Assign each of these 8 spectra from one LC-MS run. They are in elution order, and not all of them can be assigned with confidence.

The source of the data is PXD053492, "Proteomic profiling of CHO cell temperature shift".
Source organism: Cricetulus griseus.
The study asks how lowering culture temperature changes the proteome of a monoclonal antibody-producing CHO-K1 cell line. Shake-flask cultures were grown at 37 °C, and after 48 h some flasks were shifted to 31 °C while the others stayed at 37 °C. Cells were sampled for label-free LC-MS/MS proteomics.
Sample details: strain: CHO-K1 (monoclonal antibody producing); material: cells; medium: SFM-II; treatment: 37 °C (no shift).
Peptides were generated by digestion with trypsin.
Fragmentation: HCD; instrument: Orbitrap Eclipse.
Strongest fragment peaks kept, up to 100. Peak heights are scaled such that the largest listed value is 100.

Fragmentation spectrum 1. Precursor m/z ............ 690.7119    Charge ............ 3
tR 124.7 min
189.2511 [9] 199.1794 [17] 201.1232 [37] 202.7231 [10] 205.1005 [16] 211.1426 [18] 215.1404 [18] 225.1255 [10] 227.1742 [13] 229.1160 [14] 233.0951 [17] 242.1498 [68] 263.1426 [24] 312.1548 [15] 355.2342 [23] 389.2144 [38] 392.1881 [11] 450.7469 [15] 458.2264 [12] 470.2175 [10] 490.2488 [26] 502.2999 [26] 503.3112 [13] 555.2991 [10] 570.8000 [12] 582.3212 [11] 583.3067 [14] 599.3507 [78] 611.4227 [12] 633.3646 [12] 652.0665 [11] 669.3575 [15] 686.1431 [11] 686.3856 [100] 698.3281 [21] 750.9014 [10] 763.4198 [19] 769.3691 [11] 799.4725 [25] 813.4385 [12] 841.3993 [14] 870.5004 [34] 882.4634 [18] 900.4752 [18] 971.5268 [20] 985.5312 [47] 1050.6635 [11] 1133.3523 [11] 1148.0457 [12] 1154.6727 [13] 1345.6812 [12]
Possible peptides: {"IQIFPVDSAIDAISPLNQK via the M+1 peak": "99%"}
Residues the ladder does not order: I1-Q2, V6-D7, S14-L16, N17-K19
Ion assignments: internal IS 201.1232, internal PL 211.1426, b2-NH3 225.1255, internal ID 229.1160, b2 242.1498, internal PVD 312.1548, b3 355.2342, y3 389.2144, b4 502.2999, b5-NH3 582.3212, internal PVDSAI 583.3067, b5 599.3507, y6-NH3 669.3575, y6 686.3856, y7 799.4725, b7 813.4385, y8 870.5004, b8-H2O 882.4634, b8 900.4752, b9 971.5268, y9 985.5312

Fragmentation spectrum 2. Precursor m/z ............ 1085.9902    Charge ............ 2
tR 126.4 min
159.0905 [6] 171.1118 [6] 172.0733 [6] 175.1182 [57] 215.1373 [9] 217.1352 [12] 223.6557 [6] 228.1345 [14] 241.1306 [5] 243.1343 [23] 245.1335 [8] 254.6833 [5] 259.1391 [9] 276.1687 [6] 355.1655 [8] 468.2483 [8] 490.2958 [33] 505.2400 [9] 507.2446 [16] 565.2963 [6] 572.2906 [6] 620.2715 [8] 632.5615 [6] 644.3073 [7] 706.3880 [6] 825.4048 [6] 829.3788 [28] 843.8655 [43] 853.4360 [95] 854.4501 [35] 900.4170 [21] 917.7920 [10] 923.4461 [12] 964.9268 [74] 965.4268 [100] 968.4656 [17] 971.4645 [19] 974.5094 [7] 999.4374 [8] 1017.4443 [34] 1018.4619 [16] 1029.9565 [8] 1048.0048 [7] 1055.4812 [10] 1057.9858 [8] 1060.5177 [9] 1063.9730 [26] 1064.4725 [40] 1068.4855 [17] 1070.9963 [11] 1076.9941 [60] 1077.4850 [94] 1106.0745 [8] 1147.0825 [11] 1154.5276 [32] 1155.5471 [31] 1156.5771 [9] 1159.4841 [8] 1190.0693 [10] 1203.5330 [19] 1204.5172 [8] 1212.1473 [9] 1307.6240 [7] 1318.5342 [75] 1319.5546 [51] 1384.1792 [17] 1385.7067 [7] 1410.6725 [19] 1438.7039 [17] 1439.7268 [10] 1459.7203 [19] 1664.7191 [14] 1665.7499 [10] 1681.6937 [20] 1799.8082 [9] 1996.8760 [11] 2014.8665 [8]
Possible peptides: {"IEIESFFEGEDFSETLTR plus a sodium ion in place of a proton (+21.982 Da), site not determined": "40%"}
Ion assignments: y1 175.1182, a2 215.1373, b2 243.1343, y2-NH3 259.1391, y2 276.1687, y4 490.2958, b4 507.2446, y7 853.4360, y16²⁺ 964.9268, y16²⁺ M+1 965.4268, y8 968.4656, b8-H2O 999.4374, b8 1017.4443, precursor-H2O²⁺ 1076.9941, precursor-NH3²⁺ 1077.4850, y10 1154.5276, b10 1203.5330, b11 1318.5342, y14 1664.7191, b14 1681.6937, b17 1996.8760

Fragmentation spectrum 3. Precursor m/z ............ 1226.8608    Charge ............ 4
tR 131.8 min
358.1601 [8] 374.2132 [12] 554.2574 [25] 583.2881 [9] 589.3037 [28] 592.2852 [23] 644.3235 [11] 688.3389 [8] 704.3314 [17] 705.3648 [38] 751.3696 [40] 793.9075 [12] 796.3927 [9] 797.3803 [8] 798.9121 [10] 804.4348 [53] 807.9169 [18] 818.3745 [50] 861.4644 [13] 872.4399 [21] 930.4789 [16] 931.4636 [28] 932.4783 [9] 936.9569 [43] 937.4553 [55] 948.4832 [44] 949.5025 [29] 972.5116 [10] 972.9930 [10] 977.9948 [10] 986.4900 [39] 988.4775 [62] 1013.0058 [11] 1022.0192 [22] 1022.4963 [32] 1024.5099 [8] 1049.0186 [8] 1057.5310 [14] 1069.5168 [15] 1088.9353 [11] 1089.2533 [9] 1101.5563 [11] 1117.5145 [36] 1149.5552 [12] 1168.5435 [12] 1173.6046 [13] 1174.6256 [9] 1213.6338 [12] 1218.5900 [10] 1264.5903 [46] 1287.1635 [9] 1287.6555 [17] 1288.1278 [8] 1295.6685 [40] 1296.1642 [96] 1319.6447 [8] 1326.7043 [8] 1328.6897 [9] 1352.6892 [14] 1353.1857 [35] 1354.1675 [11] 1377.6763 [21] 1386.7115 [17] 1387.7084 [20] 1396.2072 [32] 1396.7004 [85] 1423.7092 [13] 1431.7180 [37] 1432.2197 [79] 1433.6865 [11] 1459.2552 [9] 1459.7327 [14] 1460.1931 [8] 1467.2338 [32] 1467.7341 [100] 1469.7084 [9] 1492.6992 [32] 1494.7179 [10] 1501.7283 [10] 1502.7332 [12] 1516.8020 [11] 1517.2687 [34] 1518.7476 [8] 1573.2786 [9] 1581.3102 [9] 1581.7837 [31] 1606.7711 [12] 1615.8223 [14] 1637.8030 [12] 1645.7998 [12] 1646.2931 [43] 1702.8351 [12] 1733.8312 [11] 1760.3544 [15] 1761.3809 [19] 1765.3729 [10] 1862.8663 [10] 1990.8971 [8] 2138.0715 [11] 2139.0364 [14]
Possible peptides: unassigned

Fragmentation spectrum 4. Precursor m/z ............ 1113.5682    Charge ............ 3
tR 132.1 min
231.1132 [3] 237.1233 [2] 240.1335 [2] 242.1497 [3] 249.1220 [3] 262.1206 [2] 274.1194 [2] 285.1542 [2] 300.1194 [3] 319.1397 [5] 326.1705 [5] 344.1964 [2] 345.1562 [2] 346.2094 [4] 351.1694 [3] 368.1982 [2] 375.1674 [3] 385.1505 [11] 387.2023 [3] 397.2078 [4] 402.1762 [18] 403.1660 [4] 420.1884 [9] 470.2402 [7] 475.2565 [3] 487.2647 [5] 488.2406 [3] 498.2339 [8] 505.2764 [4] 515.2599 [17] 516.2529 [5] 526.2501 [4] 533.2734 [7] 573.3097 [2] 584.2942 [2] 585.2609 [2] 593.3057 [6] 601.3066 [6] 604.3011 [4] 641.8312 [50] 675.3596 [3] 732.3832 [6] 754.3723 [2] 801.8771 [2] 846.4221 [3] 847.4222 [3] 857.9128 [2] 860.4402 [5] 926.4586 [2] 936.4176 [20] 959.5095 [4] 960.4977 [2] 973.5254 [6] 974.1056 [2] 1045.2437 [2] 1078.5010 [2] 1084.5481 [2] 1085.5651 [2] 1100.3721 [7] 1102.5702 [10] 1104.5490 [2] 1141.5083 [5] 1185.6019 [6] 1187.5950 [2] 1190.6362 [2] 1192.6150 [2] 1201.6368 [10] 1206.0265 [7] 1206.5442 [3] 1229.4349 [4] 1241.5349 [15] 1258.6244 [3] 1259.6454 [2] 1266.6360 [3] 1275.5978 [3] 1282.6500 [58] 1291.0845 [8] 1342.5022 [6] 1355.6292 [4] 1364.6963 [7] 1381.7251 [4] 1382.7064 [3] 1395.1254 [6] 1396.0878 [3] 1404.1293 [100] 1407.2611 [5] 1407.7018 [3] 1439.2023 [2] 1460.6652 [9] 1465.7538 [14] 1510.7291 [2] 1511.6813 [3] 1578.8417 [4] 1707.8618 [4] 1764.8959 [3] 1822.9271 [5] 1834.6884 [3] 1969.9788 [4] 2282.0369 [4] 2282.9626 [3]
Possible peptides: {"LMENLSTLDLQNNDLLQVPPELGNC(+57.02)VQLR via the M+2 peak": "75%", "LMENLSTLDLQN(+0.98)NDLLQVPPELGNC(+57.02)VQLR via the M+1 peak": "5%", "LMENLSTLDLQNN(+0.98)DLLQVPPELGNC(+57.02)VQLR via the M+1 peak": "5%"}
Ion assignments (top candidate): internal LGN 285.1542, internal PELG 397.2078, a5 573.3097, y10-H2O²⁺ 584.2942, y10²⁺ 593.3057, b5 601.3066, y11²⁺ 641.8312, y5 675.3596, y7 846.4221, y7 M+1 847.4222, y8 959.5095, y10 1185.6019, b11 1258.6244, y11 1282.6500, y12-NH3 1364.6963, y12 1381.7251

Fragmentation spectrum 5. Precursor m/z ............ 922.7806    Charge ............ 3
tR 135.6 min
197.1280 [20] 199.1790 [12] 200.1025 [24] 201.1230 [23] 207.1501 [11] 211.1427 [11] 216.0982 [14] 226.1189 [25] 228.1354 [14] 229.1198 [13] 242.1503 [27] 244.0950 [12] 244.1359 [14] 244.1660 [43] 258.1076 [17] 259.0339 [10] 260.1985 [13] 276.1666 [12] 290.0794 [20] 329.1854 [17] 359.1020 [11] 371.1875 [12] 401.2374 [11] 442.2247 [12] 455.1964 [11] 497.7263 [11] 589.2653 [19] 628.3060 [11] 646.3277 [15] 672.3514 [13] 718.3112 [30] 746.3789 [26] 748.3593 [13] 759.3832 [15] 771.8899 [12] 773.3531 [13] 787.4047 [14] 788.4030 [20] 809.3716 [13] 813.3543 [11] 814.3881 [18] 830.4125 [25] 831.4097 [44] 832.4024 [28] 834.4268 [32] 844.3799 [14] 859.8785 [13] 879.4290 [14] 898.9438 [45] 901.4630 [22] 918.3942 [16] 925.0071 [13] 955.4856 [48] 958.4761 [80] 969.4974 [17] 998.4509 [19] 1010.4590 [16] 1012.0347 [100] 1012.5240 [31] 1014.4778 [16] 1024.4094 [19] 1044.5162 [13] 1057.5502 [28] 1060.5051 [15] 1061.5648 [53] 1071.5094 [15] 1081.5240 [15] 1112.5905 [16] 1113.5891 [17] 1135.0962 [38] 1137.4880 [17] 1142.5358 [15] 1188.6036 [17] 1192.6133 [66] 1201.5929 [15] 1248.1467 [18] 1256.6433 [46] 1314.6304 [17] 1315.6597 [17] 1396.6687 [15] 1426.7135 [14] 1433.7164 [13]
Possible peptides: {"C(+57.02)ESLVEIYSQLQQEVGAASGELEPK via the M+2 peak": "80%"}
Ion assignments: y2 244.1660, b2 290.0794, b3-H2O 359.1020, y7-H2O²⁺ 371.1875, y9-H2O²⁺ 442.2247, b5 589.2653, y6 672.3514, b6 718.3112, y7 759.3832, y8 830.4125, y8 M+1 831.4097, y9 901.4630, y10 958.4761, y11 1057.5502, y13 1314.6304

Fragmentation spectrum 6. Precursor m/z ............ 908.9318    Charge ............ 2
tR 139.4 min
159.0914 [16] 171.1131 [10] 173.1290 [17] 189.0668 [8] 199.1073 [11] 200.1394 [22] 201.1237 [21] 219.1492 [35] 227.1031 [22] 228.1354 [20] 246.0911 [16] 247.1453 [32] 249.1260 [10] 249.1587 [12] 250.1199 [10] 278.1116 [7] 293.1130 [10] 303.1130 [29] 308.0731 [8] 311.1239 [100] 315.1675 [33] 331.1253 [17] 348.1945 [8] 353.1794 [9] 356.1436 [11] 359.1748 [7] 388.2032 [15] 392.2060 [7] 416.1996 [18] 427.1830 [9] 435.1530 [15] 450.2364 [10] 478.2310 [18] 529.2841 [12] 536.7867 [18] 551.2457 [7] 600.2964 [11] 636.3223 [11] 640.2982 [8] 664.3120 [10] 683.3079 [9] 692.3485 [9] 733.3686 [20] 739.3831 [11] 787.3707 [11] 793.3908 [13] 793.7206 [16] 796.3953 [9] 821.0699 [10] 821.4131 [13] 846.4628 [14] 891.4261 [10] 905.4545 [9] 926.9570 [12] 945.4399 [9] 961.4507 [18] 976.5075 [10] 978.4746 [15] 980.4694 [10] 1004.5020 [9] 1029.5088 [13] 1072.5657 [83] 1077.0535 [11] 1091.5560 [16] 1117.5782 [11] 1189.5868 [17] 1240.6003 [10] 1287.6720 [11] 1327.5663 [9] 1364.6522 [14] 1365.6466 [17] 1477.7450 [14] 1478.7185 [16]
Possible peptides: {"SLNYWSNLLGMNIYE": "99%"}
Residues the ladder does not order: S1-L2, S6-L8, G10-I13, Y14-E15
Ion assignments: imm W 159.0914, a2 173.1290, b2 201.1237, y2-H2O 293.1130, internal GMN 303.1130, y2 311.1239, b3 315.1675, internal MNI 359.1748, internal LGMN 416.1996, a4 450.2364, b4 478.2310, b5 664.3120, b8-NH3 961.4507, b8 978.4746, b9 1091.5560

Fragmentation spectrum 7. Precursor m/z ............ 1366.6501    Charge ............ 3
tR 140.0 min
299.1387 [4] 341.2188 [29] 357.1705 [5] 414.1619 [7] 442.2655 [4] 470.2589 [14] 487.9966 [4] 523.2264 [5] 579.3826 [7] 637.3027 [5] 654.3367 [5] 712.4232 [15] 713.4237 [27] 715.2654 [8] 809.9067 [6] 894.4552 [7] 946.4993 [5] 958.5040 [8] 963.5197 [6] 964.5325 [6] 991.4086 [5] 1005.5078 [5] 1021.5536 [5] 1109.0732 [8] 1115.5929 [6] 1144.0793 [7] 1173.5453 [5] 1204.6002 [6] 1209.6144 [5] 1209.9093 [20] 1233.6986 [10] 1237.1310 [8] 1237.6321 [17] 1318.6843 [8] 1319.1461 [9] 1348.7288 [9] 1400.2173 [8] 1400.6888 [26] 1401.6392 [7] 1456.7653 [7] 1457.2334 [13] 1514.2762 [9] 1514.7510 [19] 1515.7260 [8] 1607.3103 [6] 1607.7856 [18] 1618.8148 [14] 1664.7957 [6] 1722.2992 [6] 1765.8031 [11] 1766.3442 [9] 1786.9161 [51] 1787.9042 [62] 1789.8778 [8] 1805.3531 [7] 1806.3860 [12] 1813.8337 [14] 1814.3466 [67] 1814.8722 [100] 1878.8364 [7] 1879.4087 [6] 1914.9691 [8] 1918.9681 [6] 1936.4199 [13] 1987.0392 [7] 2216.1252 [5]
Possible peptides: {"LINEPSNDWDIYYWATEAKPAPEIFEN(+0.98)EVMELLR via the M+1 peak": "80%", "LINEPSN(+0.98)DWDIYYWATEAKPAPEIFENEVMELLR via the M+1 peak": "10%"}
Ion assignments (top candidate): internal PSN 299.1387, b3 341.2188, internal PSND 414.1619, a4 442.2655, b4 470.2589, b6 654.3367, y15²⁺ 894.4552, y16²⁺ 958.5040, y19²⁺ 1109.0732, y21²⁺ 1237.6321, y22²⁺ 1319.1461, y23²⁺ 1400.6888, y24²⁺ 1457.2334, y25²⁺ 1514.7510, y26²⁺ 1607.7856, y28²⁺ 1722.2992, y29²⁺ 1765.8031, y15 1787.9042, y30-H2O²⁺ 1805.3531, y30²⁺ 1814.3466, y17 1987.0392

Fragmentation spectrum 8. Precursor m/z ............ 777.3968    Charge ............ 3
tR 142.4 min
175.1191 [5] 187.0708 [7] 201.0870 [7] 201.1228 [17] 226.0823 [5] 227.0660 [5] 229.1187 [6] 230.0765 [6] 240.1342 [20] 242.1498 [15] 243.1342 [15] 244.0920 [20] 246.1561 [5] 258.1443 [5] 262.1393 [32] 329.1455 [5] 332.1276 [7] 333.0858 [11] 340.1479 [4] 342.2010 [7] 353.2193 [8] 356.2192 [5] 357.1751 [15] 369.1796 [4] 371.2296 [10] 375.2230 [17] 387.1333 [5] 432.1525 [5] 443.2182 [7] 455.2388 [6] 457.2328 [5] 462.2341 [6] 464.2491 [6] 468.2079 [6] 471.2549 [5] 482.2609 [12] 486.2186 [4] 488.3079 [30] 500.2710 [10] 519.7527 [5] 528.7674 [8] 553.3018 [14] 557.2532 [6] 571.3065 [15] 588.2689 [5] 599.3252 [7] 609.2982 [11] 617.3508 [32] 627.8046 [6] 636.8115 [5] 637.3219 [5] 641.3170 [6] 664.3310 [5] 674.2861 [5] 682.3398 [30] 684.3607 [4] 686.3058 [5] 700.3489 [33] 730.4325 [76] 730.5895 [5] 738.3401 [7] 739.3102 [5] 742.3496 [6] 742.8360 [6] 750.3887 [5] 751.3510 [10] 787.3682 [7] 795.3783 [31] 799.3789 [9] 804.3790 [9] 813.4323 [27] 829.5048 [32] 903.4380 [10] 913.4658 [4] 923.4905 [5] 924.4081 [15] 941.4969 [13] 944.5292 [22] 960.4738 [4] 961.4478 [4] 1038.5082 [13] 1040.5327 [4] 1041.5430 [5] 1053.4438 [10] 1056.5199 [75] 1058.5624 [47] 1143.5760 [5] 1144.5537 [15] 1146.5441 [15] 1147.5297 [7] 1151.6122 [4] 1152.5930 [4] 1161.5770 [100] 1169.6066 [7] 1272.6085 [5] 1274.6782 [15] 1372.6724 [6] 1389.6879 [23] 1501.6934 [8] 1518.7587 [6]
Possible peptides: {"EKIEAELQDICNDVLELLDK": "99%"}
Residues the ladder does not order: E1-K2, D19-K20
Ion assignments: internal EA 201.0870, internal DI-CO 201.1228, internal DI 229.1187, internal ND 230.0765, b2-H2O 240.1342, internal LQ 242.1498, internal IE 243.1342, internal QD 244.0920, b2 258.1443, y2 262.1393, internal NDV 329.1455, internal DIC 332.1276, internal CND 333.0858, internal VLE 342.2010, b3-H2O 353.2193, internal LEL 356.2192, internal LQD 357.1751, b3 371.2296, y3 375.2230, internal CNDV 432.1525, y8-NH3²⁺ 464.2491, b8²⁺ 471.2549, b4-H2O 482.2609, internal ELQD 486.2186, y4 488.3079, b4 500.2710, b9-H2O²⁺ 519.7527, b9²⁺ 528.7674, b5-H2O 553.3018, b5 571.3065, y5 617.3508, b11-H2O²⁺ 627.8046, b11²⁺ 636.8115, b6-H2O 682.3398, b6 700.3489, y6 730.4325, b13-H2O²⁺ 742.3496, b13-NH3²⁺ 742.8360, b13²⁺ 751.3510, b7 813.4323, y7 829.5048, b8-H2O 923.4905, b8 941.4969, y8 944.5292, b9-H2O 1038.5082, y9-NH3 1041.5430, b9 1056.5199, y9 1058.5624, y10-H2O 1143.5760, y10-NH3 1144.5537, b10-H2O 1151.6122, b10-NH3 1152.5930, y10 1161.5770, b10 1169.6066, b11 1272.6085, y11 1274.6782, y12-NH3 1372.6724, y12 1389.6879, b13 1501.6934